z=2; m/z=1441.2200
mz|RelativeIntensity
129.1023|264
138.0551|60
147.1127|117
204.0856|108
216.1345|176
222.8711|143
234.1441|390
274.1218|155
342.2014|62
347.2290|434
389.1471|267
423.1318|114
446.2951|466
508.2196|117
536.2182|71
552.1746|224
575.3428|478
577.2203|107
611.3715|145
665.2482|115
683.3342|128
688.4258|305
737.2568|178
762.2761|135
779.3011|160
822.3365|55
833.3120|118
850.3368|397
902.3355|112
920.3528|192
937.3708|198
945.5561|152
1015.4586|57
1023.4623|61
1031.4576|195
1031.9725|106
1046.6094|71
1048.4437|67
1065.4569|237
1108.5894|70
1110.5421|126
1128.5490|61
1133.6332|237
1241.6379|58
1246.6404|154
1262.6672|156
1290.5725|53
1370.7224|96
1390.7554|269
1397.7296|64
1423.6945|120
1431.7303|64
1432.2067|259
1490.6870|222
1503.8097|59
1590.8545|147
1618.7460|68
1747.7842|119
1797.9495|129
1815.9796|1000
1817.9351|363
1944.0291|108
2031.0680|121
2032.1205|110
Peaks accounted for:
147.1127  y1
234.1441  y2
347.2290  y3
446.2951  y4
575.3428  y5
688.4258  y6
945.5561  y9
1046.6094  y10
1133.6332  y11
1262.6672  y12
1390.7554  y13
1503.8097  y14
1590.8545  y15
1815.9796  y17
1944.0291  y18
2031.0680  y19
1108.5894  y21(2+)
1246.6404  y23(2+)
274.1218  b2
389.1471  b3
536.2182  b4
665.2482  b5
779.3011  b6
850.3368  b7
937.3708  b8
1065.4569  b9
1290.5725  b11
1490.6870  b13
1618.7460  b14
1747.7842  b15
129.1023  y1-H2O
216.1345  y2-H2O
1797.9495  y17-H2O
762.2761  b6-NH3
833.3120  b7-NH3
920.3528  b8-NH3
1048.4437  b9-NH3
1031.4576  b19-H2O(2+)
508.2196  a4
822.3365  a7
1431.7303  parent-H2O(2+)
1432.2067  parent-NH3(2+)
342.2014  internal IEV
423.1318  internal C(cam)DF
552.1746  internal C(cam)DFE
683.3342  internal PQSIQE
Leading candidate: IC(cam)DFENASKPQSIQESTGSIIEVLSK at M+1 (0.90)
Monoisotopic mass: 2879.4223 Da
Explained intensity: 81%
Bond coverage: 21 of 25
Source protein: Peroxisomal multifunctional enzyme type 2 (HSD17B4, P51659)
Neutral mass: 2880.425 Da (M+1 peak)

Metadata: Species sampled: Homo sapiens. Conditions of this sample: material: liver tissue; method: LC-MS/MS, Q Exactive HF. Proteins were cut into peptides with trypsin. Precursors were fragmented using HCD.